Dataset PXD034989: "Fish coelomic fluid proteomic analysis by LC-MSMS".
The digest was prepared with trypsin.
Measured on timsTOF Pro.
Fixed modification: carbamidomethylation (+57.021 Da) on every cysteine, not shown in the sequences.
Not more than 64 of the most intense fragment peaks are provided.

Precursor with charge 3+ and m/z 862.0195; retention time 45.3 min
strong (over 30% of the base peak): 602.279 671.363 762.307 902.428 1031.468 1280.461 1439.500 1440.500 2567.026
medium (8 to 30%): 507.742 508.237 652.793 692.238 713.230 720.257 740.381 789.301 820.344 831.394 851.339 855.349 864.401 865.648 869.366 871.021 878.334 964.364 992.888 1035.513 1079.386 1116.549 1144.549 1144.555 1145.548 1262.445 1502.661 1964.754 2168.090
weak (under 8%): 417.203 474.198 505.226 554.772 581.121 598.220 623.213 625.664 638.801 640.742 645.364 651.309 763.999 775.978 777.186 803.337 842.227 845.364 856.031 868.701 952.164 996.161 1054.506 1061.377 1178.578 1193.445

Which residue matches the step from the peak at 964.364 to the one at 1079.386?
Measured gap 115.022 versus residue mass 115.027: a match to aspartate (D).

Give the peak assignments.
1031.468 [b9] | 671.363 [b6] | 1440.500 [y12] | 602.279 [y5] | 902.428 [b8] | 762.307 [y6] | 1280.461 [y11] | 652.793 [b11++] | 964.364 [y8] | 1144.555 [b10] | 1964.754 [b17-H2O] | 831.394 [b7] | 1079.386 [y9] | 1262.445 [y11-H2O] | 1145.548 [b10 13C] | 856.031 [parent-H2O+++] | 1193.445 [y10] | 845.364 [b15-H2O++] | 640.742 [y11++] | 505.226 [y4] | 474.198 [internal ICAE] | 1061.377 [y9-H2O]

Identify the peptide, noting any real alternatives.
1. RWGTGICAELCSNDSDCPNDEK (secure, 99%)

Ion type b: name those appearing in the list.
b6, b7, b8, b9, b10 and b11.